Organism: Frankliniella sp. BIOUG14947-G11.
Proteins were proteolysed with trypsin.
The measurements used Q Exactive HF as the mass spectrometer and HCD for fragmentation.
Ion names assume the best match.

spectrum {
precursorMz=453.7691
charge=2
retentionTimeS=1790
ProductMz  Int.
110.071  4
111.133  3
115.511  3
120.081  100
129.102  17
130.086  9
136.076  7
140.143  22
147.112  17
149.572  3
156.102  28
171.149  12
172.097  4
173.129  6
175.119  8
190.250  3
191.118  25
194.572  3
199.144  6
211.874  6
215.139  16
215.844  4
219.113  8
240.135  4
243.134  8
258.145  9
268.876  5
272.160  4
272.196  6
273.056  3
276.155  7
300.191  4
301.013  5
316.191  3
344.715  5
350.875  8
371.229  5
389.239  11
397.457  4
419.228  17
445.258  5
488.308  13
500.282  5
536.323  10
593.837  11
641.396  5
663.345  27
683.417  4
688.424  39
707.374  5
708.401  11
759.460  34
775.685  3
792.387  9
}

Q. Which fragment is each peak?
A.
- immonium F, 120.081
- y1-H2O, 129.102
- y1-NH3, 130.086
- y1, 147.112
- a2, 191.118
- IE-CO internal, 215.139
- b2, 219.113
- IE internal, 243.134
- y2-H2O, 258.145
- AK[Lactyl] internal, 272.160
- K[Lactyl]V-CO internal, 272.196
- y2, 276.155
- K[Lactyl]V internal, 300.191
- b5++, 316.191
- y5++, 344.715
- y3-H2O, 371.229
- y3, 389.239
- b3, 419.228
- parent-NH3++, 445.258
- y4, 488.308
- b4-H2O, 500.282
- y5, 688.424
- y6, 759.460

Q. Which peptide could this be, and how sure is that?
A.
1. FAK[Lactyl]VIEK, high

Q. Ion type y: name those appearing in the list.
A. y1, y2, y3, y4, y5 and y6.

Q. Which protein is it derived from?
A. carnitine O-palmitoyltransferase (LOC113203404, A0A6J1RYJ7, Frankliniella occidentalis), residues 748 to 754.

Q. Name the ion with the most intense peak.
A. m/z 120.081 represents immonium F, namely the immonium ion of phenylalanine.

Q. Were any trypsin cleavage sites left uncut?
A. No missed cleavages.